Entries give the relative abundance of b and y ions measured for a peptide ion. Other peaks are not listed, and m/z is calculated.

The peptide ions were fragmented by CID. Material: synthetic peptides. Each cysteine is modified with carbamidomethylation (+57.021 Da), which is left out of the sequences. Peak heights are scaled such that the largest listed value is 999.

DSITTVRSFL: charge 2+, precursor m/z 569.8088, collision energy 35
(203.066, 28) b(2)
(279.170, 64) y(2)
(311.190, 1) y(5)^2
(316.150, 103) b(3)
(361.713, 2) y(6)^2
(366.202, 80) y(3)
(387.211, 10) b(7)^2
(412.237, 15) y(7)^2
(417.198, 228) b(4)
(430.727, 12) b(8)^2
(468.779, 160) y(8)^2
(504.261, 536) b(9)^2
(512.295, 27) y(9)^2
(518.246, 62) b(5)
(522.303, 455) y(4)
(617.314, 71) b(6)
(621.372, 460) y(5)
(722.420, 530) y(6)
(773.415, 268) b(7)
(823.467, 999) y(7)
(860.447, 155) b(8)
(936.551, 68) y(8)
(1007.516, 304) b(9)
(1023.583, 1) y(9)

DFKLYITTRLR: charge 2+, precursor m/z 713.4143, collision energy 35
(263.103, 3) b(2)
(288.203, 15) y(2)
(334.176, 2) b(5)^2
(380.245, 3) y(6)^2
(391.198, 14) b(3)
(441.242, 3) b(7)^2
(444.304, 8) y(3)
(504.282, 71) b(4)
(518.319, 51) y(8)^2
(545.352, 20) y(4)
(569.816, 9) b(9)^2
(582.367, 57) y(9)^2
(626.358, 9) b(10)^2
(646.399, 61) y(5)
(655.901, 999) y(10)^2
(667.345, 48) b(5)
(759.484, 39) y(6)
(780.429, 26) b(6)
(881.477, 11) b(7)
(922.547, 68) y(7)
(982.524, 3) b(8)
(1035.631, 34) y(8)
(1138.625, 26) b(9)
(1163.726, 3) y(9)
(1251.710, 58) b(10)

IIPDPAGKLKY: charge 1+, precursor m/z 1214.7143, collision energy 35
(423.260, 4) y(3)
(439.255, 10) b(4)
(536.308, 1) b(5)
(551.355, 16) y(4)
(607.345, 5) b(6)
(608.377, 37) y(5)
(664.366, 5) b(7)
(679.414, 96) y(6)
(776.466, 999) y(7)
(792.461, 56) b(8)
(891.493, 8) y(8)
(905.545, 212) b(9)
(988.546, 465) y(9)
(1033.641, 271) b(10)
(1101.630, 16) y(10)

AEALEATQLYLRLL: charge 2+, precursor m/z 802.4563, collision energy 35
(245.186, 11) y(2)
(272.124, 7) b(3)
(385.208, 8) b(4)
(401.287, 72) y(3)
(510.316, 1) y(8)^2
(514.251, 68) b(5)
(514.371, 68) y(4)
(545.835, 1) y(9)^2
(585.288, 16) b(6)
(610.356, 2) y(10)^2
(666.898, 21) y(11)^2
(677.434, 50) y(5)
(680.367, 999) b(12)^2
(686.336, 14) b(7)
(702.417, 2) y(12)^2
(736.909, 196) b(13)^2
(790.519, 28) y(6)
(814.394, 13) b(8)
(918.577, 16) y(7)
(927.478, 49) b(9)
(1019.625, 22) y(8)
(1090.542, 80) b(10)
(1090.662, 80) y(9)
(1203.626, 67) b(11)
(1219.704, 14) y(10)
(1332.789, 1) y(11)
(1359.727, 65) b(12)
(1403.826, 1) y(12)
(1472.811, 2) b(13)

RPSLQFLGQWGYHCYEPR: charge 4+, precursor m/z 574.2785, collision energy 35
(171.100, 2) b(3)^2
(175.119, 4) y(1)
(201.111, 15) y(3)^2
(254.161, 12) b(2)
(272.172, 13) y(2)
(282.642, 2) y(4)^2
(291.672, 29) b(5)^2
(341.193, 10) b(3)
(342.148, 21) y(7)^3
(361.156, 6) y(8)^3
(362.658, 6) y(5)^2
(365.206, 78) b(6)^2
(401.214, 5) y(3)
(421.748, 406) b(7)^2
(423.182, 44) y(9)^3
(431.187, 13) y(6)^2
(450.259, 82) b(8)^2
(454.277, 36) b(4)
(465.868, 12) y(10)^3
(484.875, 57) y(11)^3
(512.719, 25) y(7)^2
(514.288, 79) b(9)^2
(522.570, 134) y(12)^3
(524.269, 18) b(13)^3
(541.230, 96) y(8)^2
(577.612, 1) b(14)^3
(582.336, 53) b(5)
(607.327, 78) b(10)^2
(614.279, 24) y(14)^3
(634.269, 163) y(9)^2
(635.838, 33) b(11)^2
(674.981, 20) b(16)^3
(698.299, 107) y(10)^2
(707.332, 7) b(17)^3
(713.335, 14) y(17)^3
(717.370, 44) b(12)^2
(724.308, 6) y(5)
(726.809, 999) y(11)^2
(729.404, 151) b(6)
(783.351, 152) y(12)^2
(842.488, 27) b(7)
(861.367, 8) y(6)
(899.510, 8) b(8)
(947.446, 1) b(15)^2
(977.457, 2) y(15)^2
(1020.973, 4) y(16)^2
(1027.568, 5) b(9)

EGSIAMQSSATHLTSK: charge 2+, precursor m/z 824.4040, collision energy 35
(234.145, 15) y(2)
(274.103, 17) b(3)
(335.193, 220) y(3)
(387.187, 23) b(4)
(448.277, 165) y(4)
(458.225, 60) b(5)
(466.246, 6) y(9)^2
(530.275, 25) y(10)^2
(585.336, 278) y(5)
(589.265, 68) b(6)
(595.795, 74) y(11)^2
(600.769, 16) b(12)^2
(631.314, 325) y(12)^2
(657.311, 5) b(13)^2
(686.383, 315) y(6)
(687.856, 204) y(13)^2
(707.835, 18) b(14)^2
(717.324, 67) b(7)
(731.372, 140) y(14)^2
(757.420, 237) y(7)
(759.883, 222) y(15)^2
(804.356, 44) b(8)
(844.452, 411) y(8)
(891.388, 23) b(9)
(931.484, 999) y(9)
(962.425, 28) b(10)
(1059.543, 632) y(10)
(1063.472, 53) b(11)
(1190.583, 741) y(11)
(1200.531, 173) b(12)
(1261.620, 535) y(12)
(1313.615, 288) b(13)
(1374.705, 10) y(13)
(1414.663, 129) b(14)
(1461.737, 3) y(14)
(1501.695, 48) b(15)
(1518.758, 6) y(15)

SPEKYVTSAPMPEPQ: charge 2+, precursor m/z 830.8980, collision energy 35
(244.129, 176) y(2)
(314.135, 11) b(3)
(373.172, 5) y(3)
(403.208, 2) b(7)^2
(442.230, 35) b(4)
(470.225, 442) y(4)
(482.243, 4) b(9)^2
(530.769, 5) b(10)^2
(596.289, 7) b(11)^2
(601.265, 36) y(5)
(605.293, 39) b(5)
(644.816, 18) b(12)^2
(674.334, 8) y(12)^2
(698.318, 999) y(6)
(704.361, 419) b(6)
(709.337, 32) b(13)^2
(738.856, 18) y(13)^2
(757.863, 97) b(14)^2
(769.355, 647) y(7)
(787.382, 94) y(14)^2
(805.409, 282) b(7)
(856.387, 240) y(8)
(892.441, 520) b(8)
(957.435, 364) y(9)
(963.478, 948) b(9)
(1056.503, 45) y(10)
(1060.531, 35) b(10)
(1191.571, 828) b(11)
(1219.566, 54) y(11)
(1288.624, 14) b(12)
(1347.661, 15) y(12)
(1417.667, 397) b(13)
(1476.704, 6) y(13)
(1514.720, 7) b(14)

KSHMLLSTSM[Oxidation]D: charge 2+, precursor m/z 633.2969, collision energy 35
(216.134, 34) b(2)
(281.080, 178) y(2)
(299.163, 8) b(5)^2
(353.193, 54) b(3)
(368.112, 200) y(3)
(399.221, 9) b(7)^2
(449.744, 36) b(8)^2
(469.160, 128) y(4)
(484.234, 228) b(4)
(493.260, 74) b(9)^2
(525.733, 58) y(9)^2
(556.192, 529) y(5)
(566.778, 596) b(10)^2
(569.249, 63) y(10)^2
(597.318, 435) b(5)
(669.276, 297) y(6)
(710.402, 999) b(6)
(782.360, 179) y(7)
(797.434, 245) b(7)
(898.482, 203) b(8)
(913.401, 83) y(8)
(985.514, 176) b(9)
(1050.459, 63) y(9)
(1132.549, 3) b(10)
(1137.491, 60) y(10)